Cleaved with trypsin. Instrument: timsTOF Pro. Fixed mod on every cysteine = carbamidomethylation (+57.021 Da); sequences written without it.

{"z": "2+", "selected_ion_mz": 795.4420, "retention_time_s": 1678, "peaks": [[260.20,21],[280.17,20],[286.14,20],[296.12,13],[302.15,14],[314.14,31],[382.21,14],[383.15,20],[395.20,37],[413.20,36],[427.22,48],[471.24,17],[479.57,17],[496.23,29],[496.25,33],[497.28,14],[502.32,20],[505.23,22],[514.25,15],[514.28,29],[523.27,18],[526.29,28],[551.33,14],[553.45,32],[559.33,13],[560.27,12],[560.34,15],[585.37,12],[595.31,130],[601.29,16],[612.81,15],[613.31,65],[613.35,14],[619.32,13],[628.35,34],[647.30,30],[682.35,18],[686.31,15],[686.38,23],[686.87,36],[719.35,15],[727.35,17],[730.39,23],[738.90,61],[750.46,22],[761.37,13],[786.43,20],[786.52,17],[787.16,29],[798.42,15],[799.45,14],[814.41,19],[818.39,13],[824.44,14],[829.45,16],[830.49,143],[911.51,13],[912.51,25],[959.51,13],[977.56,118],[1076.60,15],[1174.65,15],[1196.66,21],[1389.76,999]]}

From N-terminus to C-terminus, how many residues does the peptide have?
15 residues in total.

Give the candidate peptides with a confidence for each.
ISPESVFGTLGELIK (0.99)

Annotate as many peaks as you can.
260.20 y_2; 280.17 b_3-H2O; 296.12 SPE-H2O internal; 314.14 SPE internal; 413.20 PESV internal; 427.22 b_4; 502.32 y_4; 514.25 b_5; 560.27 PESVF internal; 595.31 b_6-H2O; 613.31 b_6; 686.38 y_13-H2O 2+; 686.87 y_13-NH3 2+; 738.90 y_14 2+; 786.43 precursor-H2O 2+; 830.49 y_8; 977.56 y_9; 1389.76 y_13

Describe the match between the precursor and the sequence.
-1.1 ppm, based on a calculated m/z of 795.4429.